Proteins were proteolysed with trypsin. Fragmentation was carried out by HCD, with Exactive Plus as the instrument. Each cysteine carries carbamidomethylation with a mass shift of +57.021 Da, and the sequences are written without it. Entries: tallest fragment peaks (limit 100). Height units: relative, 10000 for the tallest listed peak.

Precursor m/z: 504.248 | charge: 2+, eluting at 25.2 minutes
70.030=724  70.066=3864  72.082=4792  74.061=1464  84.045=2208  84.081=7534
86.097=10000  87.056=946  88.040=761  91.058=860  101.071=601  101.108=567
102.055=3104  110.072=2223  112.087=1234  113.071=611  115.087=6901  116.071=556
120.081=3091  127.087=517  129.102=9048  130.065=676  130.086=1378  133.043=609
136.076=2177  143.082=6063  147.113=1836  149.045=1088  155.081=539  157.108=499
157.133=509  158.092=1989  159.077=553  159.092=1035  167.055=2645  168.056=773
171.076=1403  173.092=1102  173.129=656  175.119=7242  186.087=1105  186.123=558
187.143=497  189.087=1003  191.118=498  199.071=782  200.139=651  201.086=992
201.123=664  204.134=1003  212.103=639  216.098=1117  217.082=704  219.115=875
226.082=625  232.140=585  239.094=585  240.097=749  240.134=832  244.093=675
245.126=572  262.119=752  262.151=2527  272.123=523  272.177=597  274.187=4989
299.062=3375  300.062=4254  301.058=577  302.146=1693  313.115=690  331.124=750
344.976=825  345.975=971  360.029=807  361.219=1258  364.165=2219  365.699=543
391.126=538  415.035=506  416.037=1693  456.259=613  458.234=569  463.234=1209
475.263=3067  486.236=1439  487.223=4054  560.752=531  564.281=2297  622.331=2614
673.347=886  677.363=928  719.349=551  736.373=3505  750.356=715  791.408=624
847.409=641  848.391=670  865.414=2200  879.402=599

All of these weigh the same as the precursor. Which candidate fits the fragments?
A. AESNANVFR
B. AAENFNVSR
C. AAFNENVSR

Choice B, AAENFNVSR.

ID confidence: 0.99
Annotation: imm. V 72.082; imm. E-H2O 84.045; imm. N 87.056; imm. E 102.055; imm. R-NH3 112.087; a(2) 115.087; imm. F 120.081; b(2) 143.082; y(1)-H2O 157.108; y(1)-NH3 158.092; y(1) 175.119; y(2)-NH3 245.126; y(2) 262.151; b(3) 272.123; y(3) 361.219; y(4)-NH3 458.234; y(4) 475.263; y(5) 622.331; y(6)-NH3 719.349; y(6) 736.373; y(7)-H2O 847.409; y(7)-NH3 848.391; y(7) 865.414